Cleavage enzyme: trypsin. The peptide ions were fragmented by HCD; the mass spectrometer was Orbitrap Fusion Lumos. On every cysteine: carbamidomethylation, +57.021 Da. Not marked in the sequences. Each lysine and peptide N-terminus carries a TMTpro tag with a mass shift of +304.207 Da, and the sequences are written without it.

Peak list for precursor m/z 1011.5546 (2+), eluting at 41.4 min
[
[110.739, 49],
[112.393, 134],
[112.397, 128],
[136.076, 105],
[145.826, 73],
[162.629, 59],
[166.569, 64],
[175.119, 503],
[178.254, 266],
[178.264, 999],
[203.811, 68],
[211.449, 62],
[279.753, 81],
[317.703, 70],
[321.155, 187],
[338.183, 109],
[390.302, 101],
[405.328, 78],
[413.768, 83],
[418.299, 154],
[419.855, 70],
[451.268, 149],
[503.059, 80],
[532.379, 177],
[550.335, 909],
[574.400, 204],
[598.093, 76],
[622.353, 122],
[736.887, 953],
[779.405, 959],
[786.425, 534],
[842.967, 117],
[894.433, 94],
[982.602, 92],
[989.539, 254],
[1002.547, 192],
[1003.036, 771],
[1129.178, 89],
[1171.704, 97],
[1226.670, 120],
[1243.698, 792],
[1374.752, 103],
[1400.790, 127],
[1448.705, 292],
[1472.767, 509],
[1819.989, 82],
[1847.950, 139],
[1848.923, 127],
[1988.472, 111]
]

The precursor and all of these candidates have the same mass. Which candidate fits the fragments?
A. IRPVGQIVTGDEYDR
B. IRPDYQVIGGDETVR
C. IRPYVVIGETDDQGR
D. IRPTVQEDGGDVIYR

IRPTVQEDGGDVIYR, listed as D.

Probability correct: 0.99
Peak annotations: 136.076 immonium Y | 175.119 y1 | 321.155 y2-NH3 | 338.183 y2 | 390.302 a1 | 418.299 b1 | 451.268 y3 | 550.335 y4 | 574.400 b2 | 622.353 b8(2+) | 736.887 b11(2+) | 779.405 y7 | 786.425 b12(2+) | 842.967 b13(2+) | 894.433 y8 | 982.602 b6-NH3 | 1002.547 precursor-H2O(2+) | 1003.036 precursor-NH3(2+) | 1226.670 b8-NH3 | 1243.698 b8 | 1448.705 y13 | 1472.767 b11